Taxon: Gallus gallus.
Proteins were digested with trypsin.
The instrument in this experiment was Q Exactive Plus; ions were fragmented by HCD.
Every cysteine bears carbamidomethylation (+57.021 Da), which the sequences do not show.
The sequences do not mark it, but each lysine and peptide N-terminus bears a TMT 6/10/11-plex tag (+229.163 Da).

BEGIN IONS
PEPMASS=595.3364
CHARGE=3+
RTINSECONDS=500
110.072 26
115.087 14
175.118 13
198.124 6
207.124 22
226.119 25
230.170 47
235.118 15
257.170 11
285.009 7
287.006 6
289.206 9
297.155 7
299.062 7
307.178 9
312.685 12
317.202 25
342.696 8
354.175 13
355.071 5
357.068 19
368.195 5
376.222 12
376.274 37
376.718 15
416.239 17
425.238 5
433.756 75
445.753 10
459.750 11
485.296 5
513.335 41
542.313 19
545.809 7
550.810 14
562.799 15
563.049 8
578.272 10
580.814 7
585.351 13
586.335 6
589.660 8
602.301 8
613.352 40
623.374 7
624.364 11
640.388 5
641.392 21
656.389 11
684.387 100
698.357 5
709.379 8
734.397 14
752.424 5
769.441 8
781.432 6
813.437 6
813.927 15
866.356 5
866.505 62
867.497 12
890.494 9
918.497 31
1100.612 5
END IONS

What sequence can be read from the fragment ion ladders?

For precursor m/z 595.3364 and charge 3+: neutral mass 1782.987 Da.

y ladder, read from the C-terminal end, beginning with water plus a proton (19.018):
y1 376.274: +357.256 = K(+229.16)
y2 513.335: +137.061 = H
y3 641.392: +128.057 = Q
y4 769.441: +128.049 = Q
y5 866.505: +97.064 = P
y7 1100.612: +234.107 = a gap that may be A + Y, or F + S, or H + P (this step gives no order)
Step from the final y ion to the whole peptide (MH+): 683.38 = unidentified residues

For the b series, read from the N-terminus and start from a proton (1.007):
b1 317.202: +316.195 = S with the terminal +229.16
b3 485.296: +168.094 = a gap that may be A + P (this step gives no order)
b4 542.313: +57.017 = G
b5 613.352: +71.039 = A
b6 684.387: +71.035 = A
b7 781.432: +97.045 = P
b8 918.497: +137.065 = H

Together the steps give S(168.094 Da)GAAPHPQQHK, with each open stretch written as its mass.

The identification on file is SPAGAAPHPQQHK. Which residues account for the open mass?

168.094 = PA (calculated 168.090)
Whole peptide: calculated 1782.989 Da, measured 1782.987.

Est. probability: 0.99
Fragment ions:
| m/z | ion |
|---|---|
| 110.072 | imm(H) |
| 198.124 | int PQ-CO |
| 207.124 | int PH-CO |
| 226.119 | int PQ |
| 230.170 | cleaved tag |
| 235.118 | int PH |
| 257.170 | y2++ |
| 289.206 | a1 |
| 297.155 | int PAGA |
| 312.685 | y3-NH3++ |
| 317.202 | b1 |
| 354.175 | int PQQ |
| 376.274 | y1 |
| 376.718 | y4-NH3++ |
| 425.238 | y5-NH3++ |
| 433.756 | y5++ |
| 459.750 | b8++ |
| 485.296 | b3 |
| 513.335 | y2 |
| 542.313 | b4 |
| 550.810 | y7++ |
| 585.351 | a5 |
| 586.335 | y8++ |
| 589.660 | precursor-NH3+++ |
| 613.352 | b5 |
| 624.364 | y3-NH3 |
| 641.392 | y3 |
| 656.389 | a6 |
| 684.387 | b6 |
| 734.397 | y12++ |
| 752.424 | y4-NH3 |
| 769.441 | y4 |
| 781.432 | b7 |
| 866.505 | y5 |
| 918.497 | b8 |
| 1100.612 | y7 |